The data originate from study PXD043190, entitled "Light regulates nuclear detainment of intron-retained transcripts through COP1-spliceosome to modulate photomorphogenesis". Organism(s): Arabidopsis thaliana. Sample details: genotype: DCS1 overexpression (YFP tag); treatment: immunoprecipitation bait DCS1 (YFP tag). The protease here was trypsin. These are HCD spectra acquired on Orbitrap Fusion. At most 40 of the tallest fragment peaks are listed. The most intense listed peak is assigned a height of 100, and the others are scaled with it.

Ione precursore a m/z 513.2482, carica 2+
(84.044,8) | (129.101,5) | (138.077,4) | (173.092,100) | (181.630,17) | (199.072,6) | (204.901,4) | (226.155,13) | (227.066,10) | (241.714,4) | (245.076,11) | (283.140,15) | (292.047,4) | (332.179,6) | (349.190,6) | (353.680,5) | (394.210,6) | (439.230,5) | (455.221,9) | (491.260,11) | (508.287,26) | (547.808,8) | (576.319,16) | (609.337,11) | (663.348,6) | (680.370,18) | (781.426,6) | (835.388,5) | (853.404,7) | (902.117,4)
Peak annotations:
84.044 imm(E-H2O)
173.092 y2
226.155 int(PK)
227.066 b2-H2O
245.076 b2
283.140 y3-H2O
332.179 y7-NH3(2+)
455.221 y5
508.287 int(PKPGQ)
663.348 y7-NH3
680.370 y7
781.426 y8
835.388 b8-H2O
853.404 b8
Top hit: EDTPKPGQPG
Reliability: 0.85
Next best: another sequence or form (confidence 0.15)
Elemental formula: C43H68N12O17
Theoretical neutral mass: 1024.4825 Da
Error: -0.7 ppm
Bonds covered: 4 of 9
Order not fixed by the main ion series: E1-D2, P4-K5, P6-Q8, P9-G10